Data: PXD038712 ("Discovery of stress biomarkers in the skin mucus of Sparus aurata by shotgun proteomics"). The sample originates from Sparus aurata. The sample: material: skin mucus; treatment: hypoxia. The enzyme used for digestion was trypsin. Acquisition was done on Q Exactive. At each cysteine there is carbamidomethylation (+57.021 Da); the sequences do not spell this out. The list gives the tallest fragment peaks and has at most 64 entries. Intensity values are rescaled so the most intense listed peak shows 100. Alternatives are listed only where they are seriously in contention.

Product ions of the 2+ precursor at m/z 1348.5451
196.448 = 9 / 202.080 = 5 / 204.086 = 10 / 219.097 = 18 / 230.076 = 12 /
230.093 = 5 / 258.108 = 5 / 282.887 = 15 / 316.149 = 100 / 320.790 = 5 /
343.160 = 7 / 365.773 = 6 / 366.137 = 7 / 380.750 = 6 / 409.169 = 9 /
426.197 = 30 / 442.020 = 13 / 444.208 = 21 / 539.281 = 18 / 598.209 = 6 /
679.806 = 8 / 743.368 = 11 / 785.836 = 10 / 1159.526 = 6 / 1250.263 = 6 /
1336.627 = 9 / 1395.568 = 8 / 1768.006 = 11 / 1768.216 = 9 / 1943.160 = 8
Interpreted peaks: 219.10 (y2 +AE), 316.15 (y3 +P), 230.08 (b2 +DN), 343.16 (b3 +L), 444.21 (b4 +T), 743.37 (b6 +LW), 426.20 (b4-H2O), 539.28 (b5-H2O), 202.08 (a2), 258.11 (EQ internal)
Top hit: DNLTLWTSDSCQADGEDSEQQPAE, 90%
Explained intensity: 58%
Bond coverage: 6 of 23
Protein match: 14-3-3 domain-containing protein (ywhaz, A0A671TNW1)
Residues: 224-247
Neutral mass: 2695.076 Da
Residues whose order the peaks leave open: D1-N2, L5-W6, T7-Q21, A23-E24